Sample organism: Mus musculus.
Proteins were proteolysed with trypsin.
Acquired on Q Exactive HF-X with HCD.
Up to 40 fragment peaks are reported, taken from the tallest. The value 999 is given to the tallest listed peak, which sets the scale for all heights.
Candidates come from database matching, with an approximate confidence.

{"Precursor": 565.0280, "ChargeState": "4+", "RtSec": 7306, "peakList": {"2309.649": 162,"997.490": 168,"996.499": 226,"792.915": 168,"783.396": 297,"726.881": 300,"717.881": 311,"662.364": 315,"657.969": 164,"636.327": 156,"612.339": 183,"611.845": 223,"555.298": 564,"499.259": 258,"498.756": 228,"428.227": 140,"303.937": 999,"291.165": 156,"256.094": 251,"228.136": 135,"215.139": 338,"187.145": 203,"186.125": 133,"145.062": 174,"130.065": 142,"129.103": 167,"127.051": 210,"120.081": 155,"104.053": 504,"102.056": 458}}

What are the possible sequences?
GSELESAMETLINVFHAHSGK, 99%

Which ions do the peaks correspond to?
immonium E 102.056; immonium M 104.053; immonium F 120.081; b2-H2O+ 127.051; y1-H2O+ 129.103; b2+ 145.062; y2-H2O+ 186.125; internal-TL-CO 187.145; internal-TL 215.139; internal-IN 228.136; b3-H2O+ 256.094; y3+ 291.165; y4+ 428.227; y9++ 498.756; y5+ 499.259; y10++ 555.298; y11++ 611.845; y6+ 636.327; y12++ 662.364; y13-H2O++ 717.881; y13++ 726.881; y7+ 783.396; y9+ 996.499

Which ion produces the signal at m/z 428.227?
What appears at m/z 428.227 is y4+, namely the last 4 residues (HSGK), charge 1+.

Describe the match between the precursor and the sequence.
Theoretical m/z = 565.0284, thus error = -0.7 ppm.

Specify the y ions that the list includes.
y3, y4, y5, y6, y7, y9, y10, y11, y12 and y13.